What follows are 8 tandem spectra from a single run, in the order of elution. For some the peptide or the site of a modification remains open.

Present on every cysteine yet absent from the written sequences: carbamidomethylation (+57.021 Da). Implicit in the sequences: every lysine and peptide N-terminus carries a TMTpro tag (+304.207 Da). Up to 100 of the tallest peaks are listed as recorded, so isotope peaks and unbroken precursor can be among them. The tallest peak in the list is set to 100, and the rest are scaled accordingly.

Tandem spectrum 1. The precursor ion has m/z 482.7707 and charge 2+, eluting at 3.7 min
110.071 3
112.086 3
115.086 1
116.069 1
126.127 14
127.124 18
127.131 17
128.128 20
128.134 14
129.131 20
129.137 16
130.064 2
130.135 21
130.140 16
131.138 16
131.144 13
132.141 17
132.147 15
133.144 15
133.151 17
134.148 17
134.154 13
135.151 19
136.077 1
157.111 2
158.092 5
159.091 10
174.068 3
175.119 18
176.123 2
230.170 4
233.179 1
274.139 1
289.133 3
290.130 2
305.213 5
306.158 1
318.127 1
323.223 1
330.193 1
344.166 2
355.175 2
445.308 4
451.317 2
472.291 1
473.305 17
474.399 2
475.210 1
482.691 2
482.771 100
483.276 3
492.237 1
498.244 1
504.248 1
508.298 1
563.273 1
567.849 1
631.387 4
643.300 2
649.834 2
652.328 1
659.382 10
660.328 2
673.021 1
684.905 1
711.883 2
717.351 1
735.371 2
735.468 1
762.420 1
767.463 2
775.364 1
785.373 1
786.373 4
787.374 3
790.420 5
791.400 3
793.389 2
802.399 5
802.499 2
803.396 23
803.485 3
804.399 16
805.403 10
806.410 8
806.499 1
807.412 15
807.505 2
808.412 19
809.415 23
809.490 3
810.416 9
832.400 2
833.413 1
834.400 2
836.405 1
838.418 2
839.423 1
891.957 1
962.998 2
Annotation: none
First choice: no reliable match

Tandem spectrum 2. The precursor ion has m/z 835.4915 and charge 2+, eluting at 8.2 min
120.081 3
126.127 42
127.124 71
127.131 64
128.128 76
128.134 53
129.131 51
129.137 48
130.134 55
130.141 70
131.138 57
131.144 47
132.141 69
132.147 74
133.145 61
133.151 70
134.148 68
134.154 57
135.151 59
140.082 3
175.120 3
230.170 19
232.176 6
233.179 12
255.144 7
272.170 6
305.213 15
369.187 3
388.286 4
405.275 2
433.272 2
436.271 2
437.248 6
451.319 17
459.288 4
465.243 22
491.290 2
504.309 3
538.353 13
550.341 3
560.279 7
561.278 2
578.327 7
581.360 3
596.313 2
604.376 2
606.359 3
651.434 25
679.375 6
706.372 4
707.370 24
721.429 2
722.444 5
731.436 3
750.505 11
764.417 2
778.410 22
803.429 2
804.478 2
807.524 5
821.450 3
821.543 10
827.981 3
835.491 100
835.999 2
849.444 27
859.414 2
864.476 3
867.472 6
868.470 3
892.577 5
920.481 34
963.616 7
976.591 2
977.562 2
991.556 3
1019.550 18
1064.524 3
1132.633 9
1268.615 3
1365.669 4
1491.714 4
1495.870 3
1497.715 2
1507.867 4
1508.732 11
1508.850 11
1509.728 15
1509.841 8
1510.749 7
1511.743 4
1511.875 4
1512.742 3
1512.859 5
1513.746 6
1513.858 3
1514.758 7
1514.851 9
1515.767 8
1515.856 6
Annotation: none
First choice: no peptide assigned

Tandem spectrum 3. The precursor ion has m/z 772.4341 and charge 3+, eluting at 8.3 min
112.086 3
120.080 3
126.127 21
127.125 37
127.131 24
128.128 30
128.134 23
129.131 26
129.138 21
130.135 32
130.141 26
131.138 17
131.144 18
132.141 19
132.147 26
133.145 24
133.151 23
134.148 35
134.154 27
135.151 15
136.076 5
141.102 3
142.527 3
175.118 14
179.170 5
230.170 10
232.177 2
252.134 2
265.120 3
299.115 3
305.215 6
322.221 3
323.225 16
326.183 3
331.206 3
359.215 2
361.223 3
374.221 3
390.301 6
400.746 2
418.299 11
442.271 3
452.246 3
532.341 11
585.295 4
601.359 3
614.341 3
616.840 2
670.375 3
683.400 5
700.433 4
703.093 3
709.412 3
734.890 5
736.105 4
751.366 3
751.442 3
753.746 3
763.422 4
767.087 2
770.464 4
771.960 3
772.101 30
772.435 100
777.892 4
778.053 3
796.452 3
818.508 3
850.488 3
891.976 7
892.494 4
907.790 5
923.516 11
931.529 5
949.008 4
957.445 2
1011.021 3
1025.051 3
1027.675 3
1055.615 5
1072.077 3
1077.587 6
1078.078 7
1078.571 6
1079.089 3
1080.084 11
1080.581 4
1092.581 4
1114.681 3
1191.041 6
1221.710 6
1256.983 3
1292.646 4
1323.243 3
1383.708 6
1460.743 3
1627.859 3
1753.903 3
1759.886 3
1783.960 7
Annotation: none
First choice: unidentified

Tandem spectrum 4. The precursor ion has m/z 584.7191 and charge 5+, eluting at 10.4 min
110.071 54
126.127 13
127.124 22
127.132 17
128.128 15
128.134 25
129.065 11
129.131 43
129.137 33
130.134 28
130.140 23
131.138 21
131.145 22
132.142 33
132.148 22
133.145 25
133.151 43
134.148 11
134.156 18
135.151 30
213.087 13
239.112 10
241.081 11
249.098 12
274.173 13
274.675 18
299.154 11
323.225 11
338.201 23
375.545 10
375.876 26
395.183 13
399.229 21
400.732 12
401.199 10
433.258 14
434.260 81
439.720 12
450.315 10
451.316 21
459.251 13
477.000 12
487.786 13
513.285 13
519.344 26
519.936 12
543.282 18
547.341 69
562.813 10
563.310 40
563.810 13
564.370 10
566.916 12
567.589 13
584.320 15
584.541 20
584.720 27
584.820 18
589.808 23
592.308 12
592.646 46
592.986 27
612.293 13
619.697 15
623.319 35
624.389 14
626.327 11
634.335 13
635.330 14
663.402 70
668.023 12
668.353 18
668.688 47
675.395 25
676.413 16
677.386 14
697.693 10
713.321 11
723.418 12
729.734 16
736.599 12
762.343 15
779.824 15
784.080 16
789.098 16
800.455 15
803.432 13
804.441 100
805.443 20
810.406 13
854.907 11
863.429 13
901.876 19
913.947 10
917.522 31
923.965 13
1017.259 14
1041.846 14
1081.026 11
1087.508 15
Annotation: none
First choice: no peptide assigned

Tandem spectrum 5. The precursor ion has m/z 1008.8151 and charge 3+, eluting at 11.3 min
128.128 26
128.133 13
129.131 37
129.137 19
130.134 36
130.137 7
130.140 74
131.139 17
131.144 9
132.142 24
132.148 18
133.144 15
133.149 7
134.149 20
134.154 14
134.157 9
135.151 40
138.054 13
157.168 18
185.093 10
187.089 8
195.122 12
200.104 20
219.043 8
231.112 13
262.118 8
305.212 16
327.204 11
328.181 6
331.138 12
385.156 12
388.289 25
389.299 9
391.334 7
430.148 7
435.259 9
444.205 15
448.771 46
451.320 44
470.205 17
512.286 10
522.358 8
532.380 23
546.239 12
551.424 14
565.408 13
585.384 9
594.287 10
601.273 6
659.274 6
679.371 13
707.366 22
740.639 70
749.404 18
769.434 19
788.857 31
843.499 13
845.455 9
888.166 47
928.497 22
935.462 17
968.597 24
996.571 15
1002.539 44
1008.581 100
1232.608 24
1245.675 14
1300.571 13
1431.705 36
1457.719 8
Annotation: 451.320 y1, 522.358 y2, 1431.705 y9, 594.287 b2, 707.366 b3, 935.462 b5, 679.371 a3, 305.212 tag ion, 128.128 reporter, 128.133 reporter, 129.131 reporter, 129.137 reporter, 130.134 reporter, 130.137 reporter, 130.140 reporter, 131.139 reporter, 131.144 reporter, 132.142 reporter, 132.148 reporter, 133.144 reporter, 133.149 reporter, 134.149 reporter, 134.154 reporter, 134.157 reporter, 135.151 reporter
First choice: ECLPMPSMNSAAQFCNICSAK, 80%

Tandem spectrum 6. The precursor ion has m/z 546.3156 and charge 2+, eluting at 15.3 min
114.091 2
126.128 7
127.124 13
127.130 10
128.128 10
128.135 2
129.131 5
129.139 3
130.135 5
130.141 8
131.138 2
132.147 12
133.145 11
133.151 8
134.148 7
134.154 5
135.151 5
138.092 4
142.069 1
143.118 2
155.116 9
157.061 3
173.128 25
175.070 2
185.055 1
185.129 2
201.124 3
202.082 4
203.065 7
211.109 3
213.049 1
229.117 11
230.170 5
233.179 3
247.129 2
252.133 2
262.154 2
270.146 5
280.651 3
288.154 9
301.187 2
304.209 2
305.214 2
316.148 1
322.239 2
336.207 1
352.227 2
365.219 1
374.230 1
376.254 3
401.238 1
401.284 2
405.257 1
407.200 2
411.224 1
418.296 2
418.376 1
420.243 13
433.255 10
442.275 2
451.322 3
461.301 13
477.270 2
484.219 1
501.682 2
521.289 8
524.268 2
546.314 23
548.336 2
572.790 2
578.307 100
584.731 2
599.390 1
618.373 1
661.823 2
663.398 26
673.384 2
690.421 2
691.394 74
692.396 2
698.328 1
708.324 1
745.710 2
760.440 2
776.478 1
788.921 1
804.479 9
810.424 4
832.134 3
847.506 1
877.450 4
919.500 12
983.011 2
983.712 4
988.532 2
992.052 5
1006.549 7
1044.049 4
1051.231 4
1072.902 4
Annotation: none
First choice: no peptide assigned

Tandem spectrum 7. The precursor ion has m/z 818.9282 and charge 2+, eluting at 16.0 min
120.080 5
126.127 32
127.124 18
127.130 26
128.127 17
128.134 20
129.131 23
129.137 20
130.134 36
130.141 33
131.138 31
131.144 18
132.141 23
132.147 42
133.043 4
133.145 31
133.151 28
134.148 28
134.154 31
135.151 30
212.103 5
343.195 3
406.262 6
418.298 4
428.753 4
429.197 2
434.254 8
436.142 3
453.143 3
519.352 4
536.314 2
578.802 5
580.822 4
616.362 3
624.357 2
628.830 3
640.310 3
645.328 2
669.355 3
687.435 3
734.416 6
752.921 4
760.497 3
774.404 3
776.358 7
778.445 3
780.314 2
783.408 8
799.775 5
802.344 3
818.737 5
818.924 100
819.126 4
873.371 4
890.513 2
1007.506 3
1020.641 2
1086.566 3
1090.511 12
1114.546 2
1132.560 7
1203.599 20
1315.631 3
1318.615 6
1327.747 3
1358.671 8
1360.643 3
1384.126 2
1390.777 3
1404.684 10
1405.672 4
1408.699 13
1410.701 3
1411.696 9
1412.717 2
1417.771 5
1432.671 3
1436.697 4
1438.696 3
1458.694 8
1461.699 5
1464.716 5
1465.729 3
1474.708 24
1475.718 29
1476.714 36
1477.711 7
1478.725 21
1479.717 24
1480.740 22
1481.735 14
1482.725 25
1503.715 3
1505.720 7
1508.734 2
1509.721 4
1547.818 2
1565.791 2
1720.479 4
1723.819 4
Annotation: none
First choice: not identified

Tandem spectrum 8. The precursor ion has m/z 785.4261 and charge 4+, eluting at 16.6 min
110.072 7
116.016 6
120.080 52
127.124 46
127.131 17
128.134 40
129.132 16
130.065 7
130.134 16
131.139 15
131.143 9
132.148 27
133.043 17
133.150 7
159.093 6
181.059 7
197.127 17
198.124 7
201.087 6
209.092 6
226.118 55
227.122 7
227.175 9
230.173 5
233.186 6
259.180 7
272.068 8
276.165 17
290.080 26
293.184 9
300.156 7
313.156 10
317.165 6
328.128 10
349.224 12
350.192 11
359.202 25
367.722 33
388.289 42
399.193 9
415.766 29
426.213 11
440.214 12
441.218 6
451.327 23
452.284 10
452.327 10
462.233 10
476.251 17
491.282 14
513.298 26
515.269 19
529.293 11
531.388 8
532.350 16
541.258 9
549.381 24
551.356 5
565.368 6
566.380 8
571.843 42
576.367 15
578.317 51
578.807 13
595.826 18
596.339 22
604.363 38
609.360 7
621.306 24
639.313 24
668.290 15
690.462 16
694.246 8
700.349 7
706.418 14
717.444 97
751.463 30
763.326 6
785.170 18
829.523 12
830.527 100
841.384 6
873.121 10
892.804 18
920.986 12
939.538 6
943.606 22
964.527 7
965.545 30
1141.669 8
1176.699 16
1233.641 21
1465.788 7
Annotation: none
First choice: unidentified

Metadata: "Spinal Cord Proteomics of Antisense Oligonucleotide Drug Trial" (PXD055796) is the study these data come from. Biological source: Homo sapiens. Experimental condition: run type: fraction series; material: spinal cord tissue; extract: high-pH reversed-phase peptide fraction; fraction: 05. The sample was digested using trypsin. Tandem mass spectra were obtained on Orbitrap Astral by means of HCD fragmentation.